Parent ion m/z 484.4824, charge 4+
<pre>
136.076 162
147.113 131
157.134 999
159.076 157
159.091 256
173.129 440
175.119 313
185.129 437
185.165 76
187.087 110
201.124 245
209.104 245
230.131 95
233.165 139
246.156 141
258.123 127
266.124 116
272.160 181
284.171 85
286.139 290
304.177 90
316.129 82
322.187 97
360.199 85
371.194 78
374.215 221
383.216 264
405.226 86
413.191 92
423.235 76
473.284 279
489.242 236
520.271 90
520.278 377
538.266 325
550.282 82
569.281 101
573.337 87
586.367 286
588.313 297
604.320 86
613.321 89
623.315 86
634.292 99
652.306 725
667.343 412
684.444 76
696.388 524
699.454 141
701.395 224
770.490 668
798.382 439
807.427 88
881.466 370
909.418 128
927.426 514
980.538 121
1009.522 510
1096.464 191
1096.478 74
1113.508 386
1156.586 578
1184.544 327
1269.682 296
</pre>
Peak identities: 159.09 imm. W; 175.12 y1; 209.10 b2; 246.16 y2; 304.18 b3-H2O; 322.19 b3; 383.22 y3; 405.23 b4-H2O; 423.24 b4; 520.27 y4; 538.27 b5; 634.29 b6-H2O; 652.31 b6; 667.34 y5; 798.38 y6; 909.42 y7-H2O; 927.43 y7; 1096.48 y8-NH3; 1113.51 y8; 1184.54 y9
Possible sequences: {"HALTDNVAWEMFHHAR": "99%"}
Modifications: none
Share of listed intensity explained: 33%
Bond coverage: 14 of 15
Protein match: Ribosomal RNA large subunit methyltransferase G (rlmG, A0A144FWY2)
Position in protein: 312-327
Measured neutral mass: 1933.900 Da

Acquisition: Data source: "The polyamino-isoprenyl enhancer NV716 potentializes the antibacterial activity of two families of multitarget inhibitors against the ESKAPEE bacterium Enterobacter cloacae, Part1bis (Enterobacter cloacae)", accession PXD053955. organism=Enterobacter cloacae. Enzyme: trypsin. The spectra were recorded on Q Exactive Plus. Note that fragments of known charge are reported as if singly charged.